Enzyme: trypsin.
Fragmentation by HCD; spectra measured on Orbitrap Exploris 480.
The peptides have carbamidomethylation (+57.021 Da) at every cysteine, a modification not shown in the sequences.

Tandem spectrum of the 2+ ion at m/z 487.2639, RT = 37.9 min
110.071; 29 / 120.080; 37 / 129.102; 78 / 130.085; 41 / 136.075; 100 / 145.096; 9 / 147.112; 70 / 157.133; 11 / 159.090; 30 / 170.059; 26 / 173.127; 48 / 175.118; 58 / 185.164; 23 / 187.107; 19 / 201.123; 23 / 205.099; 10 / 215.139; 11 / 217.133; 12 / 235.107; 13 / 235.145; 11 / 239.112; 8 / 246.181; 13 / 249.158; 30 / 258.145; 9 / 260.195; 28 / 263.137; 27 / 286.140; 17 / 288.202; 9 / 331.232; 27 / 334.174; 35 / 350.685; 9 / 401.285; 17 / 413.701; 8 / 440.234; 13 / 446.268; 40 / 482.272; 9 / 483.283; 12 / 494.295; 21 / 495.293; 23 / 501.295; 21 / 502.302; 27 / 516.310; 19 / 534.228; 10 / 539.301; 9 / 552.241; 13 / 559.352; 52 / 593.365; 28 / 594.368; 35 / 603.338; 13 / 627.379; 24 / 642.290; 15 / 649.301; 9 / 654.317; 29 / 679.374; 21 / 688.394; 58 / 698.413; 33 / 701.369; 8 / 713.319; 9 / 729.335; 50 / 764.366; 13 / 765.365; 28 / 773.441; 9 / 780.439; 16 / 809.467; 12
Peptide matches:
1) DGLEISIAR, probability 0.90
Mods: none
Chemical formula: C41H72N12O15
Calculated mass: 972.5240 Da
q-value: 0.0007
Fragment annotation: 175.12 y1 | 258.15 a3 | 286.14 b3 | 446.27 y4 | 559.35 y5 | 688.39 y6